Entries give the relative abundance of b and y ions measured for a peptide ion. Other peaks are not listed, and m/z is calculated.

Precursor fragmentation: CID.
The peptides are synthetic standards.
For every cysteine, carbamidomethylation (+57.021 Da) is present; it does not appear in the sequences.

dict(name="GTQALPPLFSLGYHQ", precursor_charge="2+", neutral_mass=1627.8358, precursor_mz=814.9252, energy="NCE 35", peakList=[(287.1350,10,"b3"),(358.1721,60,"b4"),(426.2060,40,"y7^2"),(447.1987,10,"y3"),(471.2562,290,"b5"),(504.2201,30,"y4"),(579.8007,30,"y10^2"),(617.3042,20,"y5"),(636.3428,20,"y11^2"),(665.3617,10,"b7"),(671.8613,10,"y12^2"),(704.3362,50,"y6"),(735.8906,30,"y13^2"),(741.8906,60,"b14^2"),(778.4457,40,"b8"),(786.4145,40,"y14^2"),(851.4046,20,"y7"),(925.5142,30,"b9"),(964.4887,10,"y8"),(1012.5462,10,"b10"),(1061.5415,20,"y9"),(1125.6302,20,"b11"),(1158.5942,999,"y10"),(1271.6783,30,"y11"),(1342.7155,10,"y12")])

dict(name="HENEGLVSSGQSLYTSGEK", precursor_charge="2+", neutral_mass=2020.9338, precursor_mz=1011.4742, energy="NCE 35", peakList=[(333.1768,30,"y3"),(381.1517,30,"b3"),(420.2089,70,"y4"),(510.1943,90,"b4"),(521.2566,170,"y5"),(567.2158,30,"b5"),(680.2998,230,"b6"),(684.3199,210,"y6"),(751.3495,90,"b14^2"),(779.3682,500,"b7"),(797.4039,70,"y7"),(866.4003,160,"b8"),(884.4360,170,"y8"),(938.4214,20,"b18^2"),(942.9447,30,"y18^2"),(953.4323,90,"b9"),(1069.5160,230,"y10"),(1138.5123,140,"b11"),(1156.5481,310,"y11"),(1225.5443,100,"b12"),(1243.5801,999,"y12"),(1338.6284,130,"b13"),(1342.6486,450,"y13"),(1455.7325,50,"y14"),(1501.6918,160,"b14"),(1512.7540,240,"y15"),(1602.7395,50,"b15"),(1641.7966,90,"y16"),(1689.7715,30,"b16"),(1746.7930,10,"b17"),(1755.8396,250,"y17"),(1875.8356,30,"b18"),(1884.8822,20,"y18")])

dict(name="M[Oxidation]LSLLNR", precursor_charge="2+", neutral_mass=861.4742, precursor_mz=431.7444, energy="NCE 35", peakList=[(175.1190,50,"y1"),(261.1267,410,"b2"),(289.1619,170,"y2"),(348.1588,110,"b3"),(358.2267,20,"y6^2"),(402.2459,240,"y3"),(461.2428,40,"b4"),(515.3300,240,"y4"),(574.3269,50,"b5"),(602.3621,999,"y5"),(688.3698,20,"b6"),(715.4461,50,"y6")])

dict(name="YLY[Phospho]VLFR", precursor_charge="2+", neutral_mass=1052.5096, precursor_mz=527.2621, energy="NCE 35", peakList=[(175.1190,50,"y1"),(277.1547,10,"b2"),(322.1874,659,"y2"),(435.2714,999,"y3"),(520.1843,200,"b3"),(534.3398,579,"y4"),(619.2527,639,"b4"),(732.3368,470,"b5"),(777.3695,70,"y5"),(879.4052,110,"b6")])

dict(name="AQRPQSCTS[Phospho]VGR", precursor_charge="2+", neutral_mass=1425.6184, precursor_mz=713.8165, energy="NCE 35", peakList=[(232.1404,240,"y2"),(331.2088,689,"y3"),(356.2041,919,"b3"),(453.2568,30,"b4"),(465.2165,30,"b8^2"),(498.2072,90,"y4"),(548.7157,40,"b9^2"),(581.3154,270,"b5"),(599.2549,150,"y5"),(614.2686,360,"y10^2"),(626.7606,40,"b11^2"),(668.3475,300,"b6"),(678.2979,100,"y11^2"),(759.2855,40,"y6"),(828.3781,210,"b7"),(846.3176,250,"y7"),(929.4258,180,"b8"),(974.3761,80,"y8"),(1071.4288,999,"y9"),(1096.4242,80,"b9"),(1195.4926,220,"b10"),(1227.5300,30,"y10"),(1252.5140,100,"b11")])

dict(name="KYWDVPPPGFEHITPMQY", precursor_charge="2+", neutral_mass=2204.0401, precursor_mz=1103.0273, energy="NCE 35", peakList=[(441.1802,20,"y3"),(478.2449,70,"b3"),(520.7636,20,"b9^2"),(538.2330,110,"y4"),(583.2710,20,"y9^2"),(593.2719,150,"b4"),(594.2979,150,"b10^2"),(611.7817,30,"y10^2"),(639.2807,80,"y5"),(660.3081,40,"y11^2"),(692.3402,330,"b5"),(708.8345,30,"y12^2"),(727.3486,40,"b12^2"),(752.3647,40,"y6"),(757.3608,50,"y13^2"),(783.8906,30,"b13^2"),(789.3930,60,"b6"),(806.8951,40,"y14^2"),(834.4145,100,"b14^2"),(864.4085,80,"y15^2"),(882.9409,30,"b15^2"),(886.4457,80,"b7"),(889.4236,100,"y7"),(948.4611,80,"b16^2"),(957.4482,70,"y16^2"),(983.4985,30,"b8"),(1012.4904,649,"b17^2"),(1018.4662,40,"y8"),(1038.9799,170,"y17^2"),(1040.5200,470,"b9"),(1165.5347,20,"y9"),(1187.5884,20,"b10"),(1222.5562,70,"y10"),(1316.6310,40,"b11"),(1319.6089,70,"y11"),(1416.6616,120,"y12"),(1453.6899,60,"b12"),(1513.7144,999,"y13"),(1566.7739,120,"b13"),(1612.7828,110,"y14"),(1667.8217,200,"b14"),(1727.8098,30,"y15")])

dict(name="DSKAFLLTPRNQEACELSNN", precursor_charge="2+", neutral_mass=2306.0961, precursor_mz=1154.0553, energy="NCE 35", peakList=[(662.3508,30,"b6"),(686.3726,20,"b12^2"),(775.4349,60,"b7"),(807.3301,10,"y7"),(823.3835,20,"y14^2"),(866.4278,20,"b15^2"),(876.4825,70,"b8"),(930.9491,60,"b16^2"),(936.3727,10,"y8"),(973.5353,60,"b9"),(987.4911,110,"b17^2"),(988.9784,20,"y17^2"),(1031.0071,240,"b18^2"),(1053.0259,40,"y18^2"),(1064.4313,40,"y9"),(1088.0286,999,"b19^2"),(1096.5419,410,"y19^2"),(1129.6365,20,"b10"),(1243.6793,20,"b11"),(1334.5753,10,"y11"),(1371.7379,20,"b12"),(1431.6282,240,"y12"),(1500.7805,50,"b13"),(1532.6758,160,"y13"),(1571.8176,50,"b14"),(1645.7599,60,"y14"),(1731.8483,10,"b15"),(1758.8439,30,"y15"),(1860.8909,30,"b16"),(1905.9124,20,"y16"),(1973.9750,10,"b17"),(1976.9495,10,"y17")])

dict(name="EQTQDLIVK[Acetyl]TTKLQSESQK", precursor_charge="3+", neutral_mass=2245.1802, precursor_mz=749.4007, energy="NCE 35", peakList=[(258.1085,70,"b2"),(275.1714,20,"y2"),(289.6426,30,"y5^2"),(353.6719,40,"y6^2"),(359.1561,100,"b3"),(362.2034,50,"y3"),(410.2140,20,"y7^2"),(474.2614,120,"y8^2"),(487.2147,30,"b4"),(491.2460,40,"y4"),(524.7853,10,"y9^2"),(549.2955,30,"b9^2"),(575.3091,320,"y10^2"),(578.2780,130,"y5"),(602.2416,90,"b5"),(650.3432,60,"b11^2"),(660.3619,539,"y11^2"),(706.3366,559,"y6"),(709.8961,989,"y12^2"),(714.3907,190,"b12^2"),(715.3257,110,"b6"),(766.4381,849,"y13^2"),(770.9327,20,"b13^2"),(819.4207,410,"y7"),(822.9802,480,"y14^2"),(828.4098,100,"b7"),(878.4780,60,"b15^2"),(880.4937,999,"y15^2"),(927.4782,70,"b8"),(942.9993,60,"b16^2"),(944.5229,699,"y16^2"),(947.5156,20,"y8"),(986.5153,160,"b17^2"),(995.0468,889,"y17^2"),(1050.5446,110,"b18^2"),(1059.0760,40,"y18^2"),(1097.5837,70,"b9"),(1198.6313,20,"b10"),(1299.6791,20,"b11")])

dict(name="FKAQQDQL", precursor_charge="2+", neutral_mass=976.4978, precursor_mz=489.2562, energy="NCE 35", peakList=[(260.1605,110,"y2"),(276.1707,789,"b2"),(347.2078,70,"b3"),(359.6796,150,"b6^2"),(375.1874,290,"y3"),(415.7220,460,"y7^2"),(423.7089,889,"b7^2"),(475.2664,340,"b4"),(503.2460,280,"y4"),(603.3250,470,"b5"),(631.3046,80,"y5"),(702.3417,999,"y6"),(718.3519,500,"b6"),(830.4366,60,"y7"),(846.4105,470,"b7")])

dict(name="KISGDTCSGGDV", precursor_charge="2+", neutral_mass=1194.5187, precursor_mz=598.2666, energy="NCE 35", peakList=[(233.1132,55,"y2"),(290.1347,28,"y3"),(329.2183,28,"b3"),(347.1561,55,"y4"),(434.1881,166,"y5"),(482.2137,83,"b10^2"),(501.2667,139,"b5"),(539.7271,999,"b11^2"),(762.3451,222,"b7"),(849.3771,166,"b8"),(867.3149,83,"y9"),(906.3986,83,"b9"),(954.3469,55,"y10"),(963.4200,111,"b10"),(1078.4470,111,"b11")])

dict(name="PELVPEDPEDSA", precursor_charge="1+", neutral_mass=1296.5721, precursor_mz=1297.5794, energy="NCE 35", peakList=[(439.2551,120,"b4"),(518.2093,150,"y5"),(633.2362,60,"y6"),(665.3505,60,"b6"),(762.2788,20,"y7"),(780.3774,400,"b7"),(859.3316,999,"y8"),(958.4000,80,"y9"),(1006.4728,30,"b9"),(1071.4840,20,"y10"),(1121.4998,180,"b10"),(1208.5317,60,"b11")])

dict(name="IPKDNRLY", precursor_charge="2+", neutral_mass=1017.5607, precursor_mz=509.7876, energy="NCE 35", peakList=[(211.1441,30,"b2"),(339.2391,20,"b3"),(340.6718,10,"y5^2"),(362.7086,50,"b6^2"),(404.7192,470,"y6^2"),(419.2507,60,"b7^2"),(453.2456,999,"y7^2"),(454.2660,330,"b4"),(565.3093,100,"y4"),(680.3362,130,"y5"),(808.4312,130,"y6"),(905.4839,40,"y7")])

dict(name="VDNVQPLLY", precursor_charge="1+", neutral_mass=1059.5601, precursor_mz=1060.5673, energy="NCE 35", peakList=[(329.1456,20,"b3"),(428.2140,40,"b4"),(505.3021,639,"y4"),(556.2725,160,"b5"),(633.3607,140,"y5"),(653.3253,20,"b6"),(732.4291,20,"y6"),(766.4094,170,"b7"),(879.4935,999,"b8")])